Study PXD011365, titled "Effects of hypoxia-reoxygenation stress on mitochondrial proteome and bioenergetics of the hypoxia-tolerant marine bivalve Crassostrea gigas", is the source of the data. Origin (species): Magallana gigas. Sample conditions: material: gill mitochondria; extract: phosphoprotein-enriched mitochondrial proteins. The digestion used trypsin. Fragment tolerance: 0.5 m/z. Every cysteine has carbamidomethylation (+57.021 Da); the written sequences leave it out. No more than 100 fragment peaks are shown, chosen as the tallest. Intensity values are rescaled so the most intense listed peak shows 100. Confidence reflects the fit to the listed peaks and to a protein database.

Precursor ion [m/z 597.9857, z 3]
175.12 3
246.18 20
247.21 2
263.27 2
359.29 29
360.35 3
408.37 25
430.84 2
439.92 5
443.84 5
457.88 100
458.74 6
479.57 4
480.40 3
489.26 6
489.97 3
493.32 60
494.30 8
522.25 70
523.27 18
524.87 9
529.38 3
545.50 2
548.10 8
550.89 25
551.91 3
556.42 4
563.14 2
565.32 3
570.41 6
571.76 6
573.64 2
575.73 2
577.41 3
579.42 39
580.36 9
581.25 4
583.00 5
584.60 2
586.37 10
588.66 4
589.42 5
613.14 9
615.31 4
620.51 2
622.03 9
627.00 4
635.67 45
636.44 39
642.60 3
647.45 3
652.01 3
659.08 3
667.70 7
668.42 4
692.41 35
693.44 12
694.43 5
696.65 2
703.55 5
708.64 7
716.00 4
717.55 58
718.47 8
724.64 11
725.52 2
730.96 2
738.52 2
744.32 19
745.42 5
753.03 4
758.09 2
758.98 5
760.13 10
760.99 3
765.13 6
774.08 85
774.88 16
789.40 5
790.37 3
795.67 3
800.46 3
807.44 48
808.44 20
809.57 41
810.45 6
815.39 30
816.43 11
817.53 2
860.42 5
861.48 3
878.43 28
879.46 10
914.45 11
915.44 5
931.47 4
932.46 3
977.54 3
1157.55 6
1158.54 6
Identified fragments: 175.12 -> y1 +R, 246.18 -> y2 +A, 359.29 -> y3 +L, 522.25 -> y4 +Y, 692.41 -> y6 +GL, 807.44 -> y7 +D, 878.43 -> y8 +A, 439.92 -> y8^2+, 977.54 -> y9 +V, 489.26 -> y9^2+, 524.87 -> y10^2+ +A, 744.32 -> b6, 815.39 -> b7 +A, 408.37 -> b7^2+, 914.45 -> b8 +V, 457.88 -> b8^2+, 493.32 -> b9^2+ +A, 550.89 -> b10^2+ +D, 1157.55 -> b11 +G, 579.42 -> b11^2+, 635.67 -> b12^2+ +L, 717.55 -> b13^2+ +Y, 774.08 -> b14^2+ +L, 809.57 -> b15^2+ +A, 789.40 -> y7-18, 760.13 -> y14-18^2+, 360.35 -> y3 13C, 523.27 -> y4 13C, 693.44 -> y6 13C, 745.42 -> b6 13C, 808.44 -> y7 13C, 816.43 -> b7 13C, 879.46 -> y8 13C, 915.44 -> b8 13C
Peptide candidates:
1) RVDEIMAVADGLYLAR, 0.99
PTMs: none
Theoretical neutral mass: 1790.9349 Da
Precursor mass error: +0.2 ppm
Explained intensity: 73%
Bonds covered: 10 of 15
Precursor neutral mass: 1790.935 Da